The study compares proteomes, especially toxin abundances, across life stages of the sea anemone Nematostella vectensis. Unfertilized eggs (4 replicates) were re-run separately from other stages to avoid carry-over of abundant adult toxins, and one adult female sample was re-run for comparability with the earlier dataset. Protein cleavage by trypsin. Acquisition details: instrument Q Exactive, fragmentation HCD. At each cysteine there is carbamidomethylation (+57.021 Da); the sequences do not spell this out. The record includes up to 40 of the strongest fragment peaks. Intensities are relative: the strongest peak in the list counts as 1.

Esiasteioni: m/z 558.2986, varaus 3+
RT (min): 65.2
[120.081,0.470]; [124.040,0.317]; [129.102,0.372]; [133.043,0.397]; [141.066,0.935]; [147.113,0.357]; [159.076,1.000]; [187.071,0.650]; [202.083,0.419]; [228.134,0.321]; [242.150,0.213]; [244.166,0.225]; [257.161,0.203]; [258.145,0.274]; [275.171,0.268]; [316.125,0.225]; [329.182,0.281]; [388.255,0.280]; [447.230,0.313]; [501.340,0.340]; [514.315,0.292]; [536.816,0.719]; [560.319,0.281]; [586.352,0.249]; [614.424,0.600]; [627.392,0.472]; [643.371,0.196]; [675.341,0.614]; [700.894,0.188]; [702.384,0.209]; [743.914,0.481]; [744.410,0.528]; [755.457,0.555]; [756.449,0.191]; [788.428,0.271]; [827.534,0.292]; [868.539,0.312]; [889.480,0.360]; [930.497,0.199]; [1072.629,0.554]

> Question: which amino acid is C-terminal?
That is lysine (K).

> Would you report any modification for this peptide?
Modifications to report: none.

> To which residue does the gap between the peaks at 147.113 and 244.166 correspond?
Observed difference: 97.053. Matching residue: proline (P). Residue mass: 97.053.

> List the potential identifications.
GESNNVGFIQLNRPK, 0.99

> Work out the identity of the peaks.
[(120.081, "imm F"), (129.102, "y1-H2O"), (147.113, "y1"), (159.076, "a2"), (187.071, "b2"), (202.083, "int SN"), (242.150, "int IQ"), (244.166, "y2"), (316.125, "int SNN"), (514.315, "y4"), (536.816, "y9++"), (586.352, "y10++"), (627.392, "y5"), (643.371, "y11++"), (743.914, "y13++"), (744.410, "y13++ 13C"), (755.457, "y6"), (868.539, "y7"), (1072.629, "y9")]
Apparently also in the isolation window: LNTLDLASNR [z=2] - b2 228.134, b3 329.182, y4 447.230, y5 560.319, y6 675.341, y7 788.428, y8 889.480